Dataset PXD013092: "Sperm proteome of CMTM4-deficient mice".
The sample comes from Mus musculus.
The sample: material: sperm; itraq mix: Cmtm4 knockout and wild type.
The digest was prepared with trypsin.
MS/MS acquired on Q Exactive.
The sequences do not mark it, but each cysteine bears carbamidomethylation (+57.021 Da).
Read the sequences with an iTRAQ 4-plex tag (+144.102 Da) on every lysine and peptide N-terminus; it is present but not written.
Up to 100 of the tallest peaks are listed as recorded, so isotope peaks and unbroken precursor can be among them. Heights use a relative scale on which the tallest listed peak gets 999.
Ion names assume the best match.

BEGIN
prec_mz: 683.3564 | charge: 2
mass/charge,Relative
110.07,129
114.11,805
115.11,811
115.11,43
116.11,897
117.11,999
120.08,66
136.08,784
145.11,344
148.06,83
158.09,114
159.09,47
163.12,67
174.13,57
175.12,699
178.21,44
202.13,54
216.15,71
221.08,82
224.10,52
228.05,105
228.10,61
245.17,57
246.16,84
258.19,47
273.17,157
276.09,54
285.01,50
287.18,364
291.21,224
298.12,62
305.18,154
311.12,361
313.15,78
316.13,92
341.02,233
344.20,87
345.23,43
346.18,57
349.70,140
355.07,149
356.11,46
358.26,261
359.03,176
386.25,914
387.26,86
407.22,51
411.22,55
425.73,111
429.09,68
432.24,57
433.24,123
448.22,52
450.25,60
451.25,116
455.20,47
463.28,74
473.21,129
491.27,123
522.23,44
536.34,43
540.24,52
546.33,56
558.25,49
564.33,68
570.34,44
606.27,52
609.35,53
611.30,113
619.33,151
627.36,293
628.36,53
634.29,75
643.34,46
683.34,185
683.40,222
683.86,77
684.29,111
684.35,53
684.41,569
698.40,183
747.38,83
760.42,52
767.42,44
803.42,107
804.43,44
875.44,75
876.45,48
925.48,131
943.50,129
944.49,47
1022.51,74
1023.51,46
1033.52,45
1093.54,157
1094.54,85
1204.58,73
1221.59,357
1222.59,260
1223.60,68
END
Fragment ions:
ion	m/z
y1 +R	175.12
y5	634.29
y6 +I	747.38
y7 +Q	875.44
y8 +F	1022.51
y9 +A	1093.54
b1 +Q	273.17
b2 +A	344.20
b3 +F	491.27
b4 +Q	619.33
y1-NH3	158.09
y3-NH3	473.21
a1	245.17
a3	463.28
immonium F	120.08
immonium W	159.09
tag ion	145.11
tag reporter	114.11
tag reporter	115.11
tag reporter	115.11
tag reporter	116.11
tag reporter	117.11
y7 13C	876.45
y8 13C	1023.51
y9 13C	1094.54
Proposed peptide: QAFQIGSPW(+31.99)R
Probability: 0.90
Mods: dioxidation on W9 | Molecular formula: C59[13C]3H92N17[15N]O17 | Calculated monoisotopic mass: 1364.6959 Da | Share of listed intensity explained: 39% | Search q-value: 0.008 | Residues whose order the peaks leave open: G6-W9